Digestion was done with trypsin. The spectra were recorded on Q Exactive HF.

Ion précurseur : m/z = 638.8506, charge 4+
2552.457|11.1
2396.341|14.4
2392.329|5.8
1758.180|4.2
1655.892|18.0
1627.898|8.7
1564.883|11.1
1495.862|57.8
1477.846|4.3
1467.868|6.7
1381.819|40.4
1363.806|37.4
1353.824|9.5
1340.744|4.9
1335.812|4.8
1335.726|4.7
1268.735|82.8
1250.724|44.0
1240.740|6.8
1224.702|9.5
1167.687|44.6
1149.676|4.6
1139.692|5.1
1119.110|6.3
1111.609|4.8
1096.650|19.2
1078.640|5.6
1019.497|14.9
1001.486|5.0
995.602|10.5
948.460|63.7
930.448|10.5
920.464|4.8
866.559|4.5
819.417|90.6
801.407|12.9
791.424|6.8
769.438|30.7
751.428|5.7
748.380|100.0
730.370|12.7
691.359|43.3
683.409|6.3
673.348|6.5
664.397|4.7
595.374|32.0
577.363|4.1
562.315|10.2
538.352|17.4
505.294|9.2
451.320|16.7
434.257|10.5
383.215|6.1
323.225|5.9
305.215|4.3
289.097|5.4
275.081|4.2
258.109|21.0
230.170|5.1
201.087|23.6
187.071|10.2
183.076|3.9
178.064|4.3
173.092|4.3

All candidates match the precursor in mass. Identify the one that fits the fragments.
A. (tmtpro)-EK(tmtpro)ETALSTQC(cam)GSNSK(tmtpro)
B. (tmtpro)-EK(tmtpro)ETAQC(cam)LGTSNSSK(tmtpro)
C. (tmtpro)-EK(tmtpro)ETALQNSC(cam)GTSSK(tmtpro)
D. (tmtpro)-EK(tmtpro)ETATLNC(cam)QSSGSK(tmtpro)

Which one? D, (tmtpro)-EK(tmtpro)ETATLNC(cam)QSSGSK(tmtpro).

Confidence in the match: 0.99
Fragment assignments:
| m/z | ion |
|---|---|
| 1268.735 | b6 |
| 1495.862 | b8 |
| 1167.687 | b5 |
| 1250.724 | b6-H2O |
| 1381.819 | b7 |
| 1363.806 | b7-H2O |
| 595.374 | y3 |
| 769.438 | y5 |
| 1096.650 | b4 |
| 1655.892 | b9 |
| 538.352 | y2 |
| 451.320 | y1 |
| 995.602 | b3 |
| 434.257 | b1 |
| 1353.824 | a7 |
| 1627.898 | a9 |
| 1240.740 | a6 |
| 1467.868 | a8 |
| 751.428 | y5-H2O |
| 1078.640 | b4-H2O |
| 289.097 | int C(cam)Q |
| 1139.692 | a5 |
| 664.397 | y4-H2O |
| 1149.676 | b5-H2O |
| 866.559 | b2 |
| 1477.846 | b8-H2O |
| 305.215 | intact tag |
| 173.092 | int TA |
| 275.081 | int NC(cam) |
| 577.363 | y3-H2O |